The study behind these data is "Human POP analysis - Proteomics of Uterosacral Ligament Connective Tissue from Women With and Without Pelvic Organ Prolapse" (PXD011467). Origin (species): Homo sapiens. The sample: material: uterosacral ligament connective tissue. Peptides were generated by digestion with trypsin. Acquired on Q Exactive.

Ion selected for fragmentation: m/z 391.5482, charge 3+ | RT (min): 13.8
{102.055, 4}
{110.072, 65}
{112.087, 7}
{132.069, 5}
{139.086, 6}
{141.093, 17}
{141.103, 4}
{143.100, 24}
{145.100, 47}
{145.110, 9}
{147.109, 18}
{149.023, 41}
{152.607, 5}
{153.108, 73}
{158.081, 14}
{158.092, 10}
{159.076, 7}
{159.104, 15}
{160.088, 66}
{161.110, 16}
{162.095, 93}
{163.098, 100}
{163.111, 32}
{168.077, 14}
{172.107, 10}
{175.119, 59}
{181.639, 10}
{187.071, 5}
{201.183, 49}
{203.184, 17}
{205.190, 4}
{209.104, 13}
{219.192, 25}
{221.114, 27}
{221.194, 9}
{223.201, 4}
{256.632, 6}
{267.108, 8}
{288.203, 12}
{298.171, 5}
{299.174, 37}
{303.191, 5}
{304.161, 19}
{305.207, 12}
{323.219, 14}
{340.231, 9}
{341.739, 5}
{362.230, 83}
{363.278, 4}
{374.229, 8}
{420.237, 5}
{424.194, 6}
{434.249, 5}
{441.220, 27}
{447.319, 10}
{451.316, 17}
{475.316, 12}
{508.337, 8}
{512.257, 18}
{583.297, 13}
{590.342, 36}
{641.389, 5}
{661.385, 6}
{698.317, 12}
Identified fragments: 175.119 -> y1+, 304.161 -> y2+, 441.220 -> y3+, 221.114 -> y3++, 512.257 -> y4+, 256.632 -> y4++, 583.297 -> y5+, 698.317 -> y6+, 362.230 -> b1+, 475.316 -> b2+, 590.342 -> b3+, 661.385 -> b4+, 158.092 -> y1-NH3+, 424.194 -> y3-NH3+, 447.319 -> a2+, 102.055 -> immonium E, 110.072 -> immonium H, 112.087 -> immonium R-NH3
Call: [iTRAQ8plex]-GLDAAHER [near certain, 99%]
Elemental formula: C42[13C]7H81N16[15N]O16
Calculated monoisotopic mass: 1171.6252 Da
Share of listed intensity explained: 31%
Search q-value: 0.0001
Taxon: Homo sapiens
Observed mass: 1171.623 Da
Residues the ladder does not order: none